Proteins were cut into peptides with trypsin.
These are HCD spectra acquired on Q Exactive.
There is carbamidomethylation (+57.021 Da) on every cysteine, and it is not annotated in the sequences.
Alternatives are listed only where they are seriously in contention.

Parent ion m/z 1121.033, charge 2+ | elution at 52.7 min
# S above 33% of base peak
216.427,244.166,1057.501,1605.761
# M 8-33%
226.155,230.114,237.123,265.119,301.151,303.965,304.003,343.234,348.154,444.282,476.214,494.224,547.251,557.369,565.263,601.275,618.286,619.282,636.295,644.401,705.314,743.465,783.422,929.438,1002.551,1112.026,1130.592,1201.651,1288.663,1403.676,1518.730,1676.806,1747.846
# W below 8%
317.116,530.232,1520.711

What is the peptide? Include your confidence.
{"TYTQAASN[Deamidated]DSAQGSDVSLTVPK": 0.95}

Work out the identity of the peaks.
244.166  y2+
343.234  y3+
444.282  y4+
557.369  y5+
644.401  y6+
743.465  y7+
1002.551  y10+
1130.592  y11+
1201.651  y12+
1288.663  y13+
1403.676  y14+
1518.730  y15+
1605.761  y16+
1676.806  y17+
1747.846  y18+
265.119  b2+
494.224  b4+
565.263  b5+
636.295  b6+
226.155  y2-H2O+
929.438  y19-H2O++
348.154  b3-H2O+
476.214  b4-H2O+
547.251  b5-H2O+
618.286  b6-H2O+
619.282  b6-NH3+
705.314  b7-H2O+
237.123  a2+
1112.026  parent-H2O++
230.114  internal TQ
301.151  internal TQA

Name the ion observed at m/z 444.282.
What appears at m/z 444.282 is y4+, namely the last 4 residues (TVPK), charge 1+.

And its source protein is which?
MHC class I antigen (Man2, O77977), residues 336 to 357 (other genes whose proteins hold it: 9).

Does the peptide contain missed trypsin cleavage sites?
No site was missed.